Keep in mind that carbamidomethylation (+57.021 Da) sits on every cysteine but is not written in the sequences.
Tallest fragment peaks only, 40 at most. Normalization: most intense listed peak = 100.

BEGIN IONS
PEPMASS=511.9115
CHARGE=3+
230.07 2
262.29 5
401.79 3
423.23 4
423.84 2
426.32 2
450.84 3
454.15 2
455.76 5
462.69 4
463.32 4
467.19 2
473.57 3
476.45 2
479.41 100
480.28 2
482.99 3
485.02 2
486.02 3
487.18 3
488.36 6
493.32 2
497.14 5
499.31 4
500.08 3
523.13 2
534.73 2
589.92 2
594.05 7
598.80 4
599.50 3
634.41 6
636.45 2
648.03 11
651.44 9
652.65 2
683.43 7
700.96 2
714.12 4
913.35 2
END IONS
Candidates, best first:
1) APAPEPAPLS[Phospho]PGGHR [99%]
Modifications: phosphorylation on S10
Calculated mass: 1532.7137 Da
Precursor mass error: -0.7 ppm
Cleavages seen: 3 of 14
Stretches of unproven order: A1-A3, P4-A7, P8-P11, G12-R15
Interpreted peaks: 426.32 = y4; 450.84 = y8++; 648.03 = y12++; 401.79 = y8-H3PO4++; 598.80 = y12-H3PO4++; 913.35 = b10-H3PO4; 479.41 = precursor-H3PO4+++

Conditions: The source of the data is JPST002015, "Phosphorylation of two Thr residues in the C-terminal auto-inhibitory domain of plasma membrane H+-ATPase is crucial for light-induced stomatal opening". organism=Arabidopsis thaliana. Sample details: material: guard cell protoplasts; extract: phosphopeptides (HAMMOC enrichment). The digest was prepared with trypsin. Source instrument: LTQ Orbitrap. The fragment scans are low resolution (about ±0.5 m/z).